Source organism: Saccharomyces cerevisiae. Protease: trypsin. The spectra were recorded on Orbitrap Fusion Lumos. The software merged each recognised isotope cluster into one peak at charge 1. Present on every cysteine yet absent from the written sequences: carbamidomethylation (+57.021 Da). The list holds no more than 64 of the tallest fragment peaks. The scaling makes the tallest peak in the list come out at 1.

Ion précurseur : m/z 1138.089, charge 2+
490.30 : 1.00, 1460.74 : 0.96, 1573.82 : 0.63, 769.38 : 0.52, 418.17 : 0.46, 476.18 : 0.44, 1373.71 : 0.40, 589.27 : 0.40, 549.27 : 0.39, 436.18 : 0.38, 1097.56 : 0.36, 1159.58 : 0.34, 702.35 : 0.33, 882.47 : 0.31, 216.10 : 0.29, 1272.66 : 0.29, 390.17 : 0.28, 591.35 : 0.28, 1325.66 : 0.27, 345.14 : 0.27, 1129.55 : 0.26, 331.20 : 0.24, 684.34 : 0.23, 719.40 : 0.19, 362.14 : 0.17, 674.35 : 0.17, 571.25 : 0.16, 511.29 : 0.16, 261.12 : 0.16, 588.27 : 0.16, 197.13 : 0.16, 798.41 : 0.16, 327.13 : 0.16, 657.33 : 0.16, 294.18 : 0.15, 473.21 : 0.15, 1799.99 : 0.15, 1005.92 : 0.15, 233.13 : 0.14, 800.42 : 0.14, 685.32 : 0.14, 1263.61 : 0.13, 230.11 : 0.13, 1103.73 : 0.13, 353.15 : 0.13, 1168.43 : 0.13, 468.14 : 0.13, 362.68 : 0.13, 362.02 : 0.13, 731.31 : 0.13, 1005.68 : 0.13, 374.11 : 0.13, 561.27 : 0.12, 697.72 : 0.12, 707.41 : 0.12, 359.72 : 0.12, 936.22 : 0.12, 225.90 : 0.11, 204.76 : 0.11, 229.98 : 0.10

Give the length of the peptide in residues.
The peptide is 19 residues long.

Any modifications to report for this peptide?
The answer is no.

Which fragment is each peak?
294.18 y2, 490.30 y4, 591.35 y5, 719.40 y6, 882.47 y7, 1159.58 y9, 1272.66 y10, 1373.71 y11, 1460.74 y12, 1573.82 y13, 1799.99 y15, 216.10 b2, 345.14 b3, 476.18 b4, 589.27 b5, 702.35 b6, 327.13 b3-H2O, 571.25 b5-H2O, 684.34 b6-H2O, 685.32 b6-NH3, 798.41 b7-NH3, 561.27 a5, 674.35 a6, 197.13 internal PV, 230.11 internal QT, 362.14 internal TEM

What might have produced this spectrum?
NTEMLLLSTLNYYQTPVFK, 0.99

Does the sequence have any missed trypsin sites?
No.